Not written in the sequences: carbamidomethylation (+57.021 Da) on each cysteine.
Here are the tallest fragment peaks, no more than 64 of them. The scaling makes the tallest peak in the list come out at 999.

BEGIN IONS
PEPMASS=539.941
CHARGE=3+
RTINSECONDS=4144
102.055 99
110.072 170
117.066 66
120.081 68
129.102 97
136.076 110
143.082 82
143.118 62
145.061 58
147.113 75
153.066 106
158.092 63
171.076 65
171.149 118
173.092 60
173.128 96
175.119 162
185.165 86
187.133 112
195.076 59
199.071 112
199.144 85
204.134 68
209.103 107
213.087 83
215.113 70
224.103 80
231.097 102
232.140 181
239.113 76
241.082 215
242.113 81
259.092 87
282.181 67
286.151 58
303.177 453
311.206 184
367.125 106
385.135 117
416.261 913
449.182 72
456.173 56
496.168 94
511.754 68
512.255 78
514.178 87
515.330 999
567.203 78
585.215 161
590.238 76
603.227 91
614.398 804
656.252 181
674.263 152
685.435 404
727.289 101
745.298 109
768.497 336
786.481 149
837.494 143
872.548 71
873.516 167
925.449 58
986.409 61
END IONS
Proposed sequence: EEGSEAAASTAVVIAGR
Certainty: 99%
Could also be: none
PTMs: none; From protein: Antithrombin-III (SERPINC1, P01008); Position in protein: 409-425; Protein's organism: Homo sapiens; Measured neutral mass: 1616.801 Da; Residues the ladder does not order: G3-A6
Annotation: {"102.055": "a1", "117.066": "int(GS-CO)", "143.082": "int(AA)", "145.061": "int(GS)", "158.092": "y1-NH3", "171.149": "int(VV-CO)", "173.092": "int(TA)", "175.119": "y1", "199.144": "int(VV)", "215.113": "y2-NH3", "231.097": "a2", "232.140": "y2", "241.082": "b2-H2O", "259.092": "b2", "286.151": "y3-NH3", "303.177": "y3", "385.135": "b4-H2O", "416.261": "y4", "514.178": "b5-H2O", "515.330": "y5", "585.215": "b6-H2O", "603.227": "b6", "614.398": "y6", "656.252": "b7-H2O", "674.263": "b7", "685.435": "y7", "727.289": "b8-H2O", "745.298": "b8", "786.481": "y8", "873.516": "y9", "986.409": "b11-H2O"}

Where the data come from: The analysed material came from Homo sapiens. Sample details: extract: depleted plasma, basic reversed-phase peptide fraction; fraction: 4. The fragments were produced by HCD.